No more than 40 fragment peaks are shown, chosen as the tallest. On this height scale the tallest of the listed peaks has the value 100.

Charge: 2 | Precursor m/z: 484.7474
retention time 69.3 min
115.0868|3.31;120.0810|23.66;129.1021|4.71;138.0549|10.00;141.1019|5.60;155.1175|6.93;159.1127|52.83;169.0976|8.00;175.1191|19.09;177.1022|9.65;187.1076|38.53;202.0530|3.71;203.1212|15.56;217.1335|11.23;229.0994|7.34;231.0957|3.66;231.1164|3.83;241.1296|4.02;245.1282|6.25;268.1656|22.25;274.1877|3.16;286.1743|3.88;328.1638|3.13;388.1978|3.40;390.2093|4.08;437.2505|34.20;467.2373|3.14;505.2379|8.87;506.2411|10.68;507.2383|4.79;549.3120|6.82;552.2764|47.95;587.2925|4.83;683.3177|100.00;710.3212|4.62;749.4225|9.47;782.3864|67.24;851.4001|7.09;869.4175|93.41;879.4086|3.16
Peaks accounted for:
159.1127 → a2
169.0976 → b2-H2O
175.1191 → y1
187.1076 → b2
203.1212 → internal-VM-CO
231.1164 → internal-VM
268.1656 → b3-H2O
274.1877 → y2
286.1743 → b3
437.2505 → y3
552.2764 → y4
683.3177 → y5
782.3864 → y6
851.4001 → y7-H2O
869.4175 → y7
Call: VSVMDYVR
Estimated confidence: 99%
Alternative assignments: none
PTMs: none
Precursor mass error: +0.6 ppm
Bond coverage: 7 of 7
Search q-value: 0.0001
Residues whose order the peaks leave open: none

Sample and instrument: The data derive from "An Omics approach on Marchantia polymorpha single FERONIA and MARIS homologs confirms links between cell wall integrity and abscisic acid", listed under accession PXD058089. Material from Marchantia polymorpha was analysed. Conditions of this sample: run type: fraction series; material: thallus with rhizoids; pooled conditions: Tak-1, Tak-2, Mpfer-1, Mpmri-1; extract: strong cation exchange fractionation; fraction: SCX fraction 7. Enzyme: trypsin. Instrument: Q Exactive Plus; fragmentation: HCD.